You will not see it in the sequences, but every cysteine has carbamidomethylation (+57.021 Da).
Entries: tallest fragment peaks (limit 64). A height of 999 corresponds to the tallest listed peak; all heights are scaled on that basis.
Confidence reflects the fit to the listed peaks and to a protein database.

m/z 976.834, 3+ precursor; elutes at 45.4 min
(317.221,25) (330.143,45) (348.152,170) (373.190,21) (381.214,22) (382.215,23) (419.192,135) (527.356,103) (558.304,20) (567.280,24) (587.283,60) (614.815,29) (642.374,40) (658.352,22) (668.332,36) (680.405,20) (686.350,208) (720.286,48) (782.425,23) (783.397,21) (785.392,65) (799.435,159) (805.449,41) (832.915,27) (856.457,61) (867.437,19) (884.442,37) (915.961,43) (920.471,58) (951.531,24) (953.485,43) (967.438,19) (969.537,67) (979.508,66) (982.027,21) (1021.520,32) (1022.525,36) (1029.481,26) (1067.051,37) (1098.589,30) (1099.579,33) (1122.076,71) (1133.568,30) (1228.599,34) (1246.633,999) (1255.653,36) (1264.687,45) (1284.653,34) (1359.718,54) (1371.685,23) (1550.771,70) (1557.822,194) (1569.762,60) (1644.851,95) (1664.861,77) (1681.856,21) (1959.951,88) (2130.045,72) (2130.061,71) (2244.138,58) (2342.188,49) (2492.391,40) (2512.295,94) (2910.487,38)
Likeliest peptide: EAFAPAVLGLEGESPTLPQTDYDPIVAK
Certainty: confident, 99%
PTMs: none | Theoretical neutral mass: 2927.4804 Da | Matched intensity: 75% | Source protein: CHASE2 membrane receptor (CCNA_00635, A0A0H3C5X1) | Residues: 169-196 | Taxon: Caulobacter vibrioides | Measured neutral mass: 2927.480 Da
Annotated peaks:
- 317.221: y(3)
- 330.143: b(3)-H2O
- 348.152: b(3)
- 419.192: b(4)
- 527.356: y(5)
- 587.283: b(6)
- 614.815: y(11)-H2O 2+
- 642.374: y(6)
- 658.352: a(7)
- 686.350: b(7)
- 720.286: internal PQTDYD
- 799.435: b(8)
- 805.449: y(7)
- 856.457: b(9)
- 915.961: y(17) 2+
- 920.471: y(8)
- 951.531: b(10)-H2O
- 969.537: b(10)
- 1021.520: y(9)
- 1022.525: y(9) isotope
- 1098.589: b(11)
- 1122.076: y(21) 2+
- 1246.633: y(11)
- 1255.653: y(24) 2+
- 1284.653: b(13)
- 1359.718: y(12)
- 1371.685: b(14)
- 1557.822: y(14)
- 1569.762: b(16)
- 1644.851: y(15)
- 1664.861: b(17)-H2O
- 1959.951: y(18)
- 2130.061: y(20)
- 2342.188: y(22)

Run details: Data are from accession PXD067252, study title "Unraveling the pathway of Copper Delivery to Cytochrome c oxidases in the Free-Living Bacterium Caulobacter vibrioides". Origin (species): Caulobacter vibrioides NA1000. Sample conditions: strain: NA1000; material: whole cells. Cleavage enzyme: trypsin. Mass spectrometer used: timsTOF Pro.